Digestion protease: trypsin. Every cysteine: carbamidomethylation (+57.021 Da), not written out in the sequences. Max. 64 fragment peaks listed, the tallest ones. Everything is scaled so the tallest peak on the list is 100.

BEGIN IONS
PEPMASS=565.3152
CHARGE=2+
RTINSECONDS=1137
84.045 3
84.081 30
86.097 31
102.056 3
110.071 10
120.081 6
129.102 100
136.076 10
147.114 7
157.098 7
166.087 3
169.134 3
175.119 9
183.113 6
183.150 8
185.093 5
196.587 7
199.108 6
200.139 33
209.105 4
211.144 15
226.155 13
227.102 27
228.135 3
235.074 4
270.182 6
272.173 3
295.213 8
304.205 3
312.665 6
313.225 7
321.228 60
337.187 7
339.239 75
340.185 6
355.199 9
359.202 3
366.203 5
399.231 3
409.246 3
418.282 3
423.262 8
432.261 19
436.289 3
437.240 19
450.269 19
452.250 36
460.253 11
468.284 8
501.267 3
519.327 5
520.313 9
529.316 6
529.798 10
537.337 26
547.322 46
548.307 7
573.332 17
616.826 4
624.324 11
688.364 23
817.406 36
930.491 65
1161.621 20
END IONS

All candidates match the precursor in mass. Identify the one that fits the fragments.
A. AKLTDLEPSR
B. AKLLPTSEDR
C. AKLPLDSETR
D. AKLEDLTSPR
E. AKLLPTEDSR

Selected: D, AKLEDLTSPR. The number of matched b and y ions is 7 for A, 6 for B, 6 for C, 11 for D and 6 for E.

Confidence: 0.99
Marked peaks: {"175.119": "y1+", "272.173": "y2+", "359.202": "y3+", "460.253": "y4+", "573.332": "y5+", "688.364": "y6+", "817.406": "y7+", "930.491": "y8+", "529.798": "y9++", "200.139": "b2+", "313.225": "b3+", "183.113": "b2-NH3+", "295.213": "b3-H2O+", "84.045": "imm. E-H2O", "84.081": "imm. K-NH3", "86.097": "imm. L/I", "102.056": "imm. E"}